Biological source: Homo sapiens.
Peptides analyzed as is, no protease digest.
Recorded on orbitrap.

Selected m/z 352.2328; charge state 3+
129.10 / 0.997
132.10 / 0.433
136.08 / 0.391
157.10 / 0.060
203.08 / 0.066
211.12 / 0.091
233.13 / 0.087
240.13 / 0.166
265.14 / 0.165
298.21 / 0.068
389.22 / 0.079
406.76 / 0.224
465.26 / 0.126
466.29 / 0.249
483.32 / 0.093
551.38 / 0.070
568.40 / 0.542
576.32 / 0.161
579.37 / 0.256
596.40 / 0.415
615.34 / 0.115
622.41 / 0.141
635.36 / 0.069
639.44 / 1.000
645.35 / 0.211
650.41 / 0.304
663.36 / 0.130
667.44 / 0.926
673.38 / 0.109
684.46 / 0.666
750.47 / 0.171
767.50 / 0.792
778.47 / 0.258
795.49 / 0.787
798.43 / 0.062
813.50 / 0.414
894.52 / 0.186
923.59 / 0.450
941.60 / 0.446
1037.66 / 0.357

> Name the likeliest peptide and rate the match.
RRLGLAQKL (0.99)

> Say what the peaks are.
132.10: y1+, 466.29: b4-NH3+, 483.32: b4+, 568.40: a5+, 579.37: b5-NH3+, 596.40: b5+, 639.44: a6+, 650.41: b6-NH3+, 667.44: b6+, 767.50: a7+, 778.47: b7-NH3+, 795.49: b7+, 923.59: b8+

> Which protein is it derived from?
N-alpha-acetyltransferase 10 (NAA10, P41227), residues 82 to 90; the same sequence is also encoded elsewhere (other genes: 1).